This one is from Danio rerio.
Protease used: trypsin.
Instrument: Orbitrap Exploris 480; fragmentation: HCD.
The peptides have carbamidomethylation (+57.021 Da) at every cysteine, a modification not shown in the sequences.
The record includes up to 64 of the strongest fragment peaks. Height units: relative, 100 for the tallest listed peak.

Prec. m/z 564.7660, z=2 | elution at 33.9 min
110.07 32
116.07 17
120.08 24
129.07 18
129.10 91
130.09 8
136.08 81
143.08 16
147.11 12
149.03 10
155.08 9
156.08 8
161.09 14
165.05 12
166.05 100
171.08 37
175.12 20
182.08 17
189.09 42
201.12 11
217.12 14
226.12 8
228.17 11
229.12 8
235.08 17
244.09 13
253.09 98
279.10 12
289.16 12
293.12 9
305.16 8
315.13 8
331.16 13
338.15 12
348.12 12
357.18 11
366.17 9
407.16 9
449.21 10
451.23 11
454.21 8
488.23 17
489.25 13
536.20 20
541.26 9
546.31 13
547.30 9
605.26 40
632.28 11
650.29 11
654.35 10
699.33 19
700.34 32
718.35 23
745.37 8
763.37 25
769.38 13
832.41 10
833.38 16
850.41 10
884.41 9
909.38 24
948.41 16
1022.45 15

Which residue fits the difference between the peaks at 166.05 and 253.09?
The separation is 87.04, consistent with serine (S) at residue mass 87.03.

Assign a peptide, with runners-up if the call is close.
{"VKYENELSM[Oxidation]": "near certain, 98%"}

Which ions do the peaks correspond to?
136.08 = imm. Y, 166.05 = y1, 189.09 = y2-CH4SO, 228.17 = b2, 235.08 = y2-H2O, 253.09 = y2, 357.18 = internal NEL, 366.17 = y3, 407.16 = internal YEN, 536.20 = internal YENE, 763.37 = b6

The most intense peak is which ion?
At m/z 166.05: y1, corresponding to the last residue (M), charge 1+.

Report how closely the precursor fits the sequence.
Calculation gives m/z 564.7657, hence an error of +0.5 ppm.

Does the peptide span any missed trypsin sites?
The chain stayed uncut after K2, which makes 1.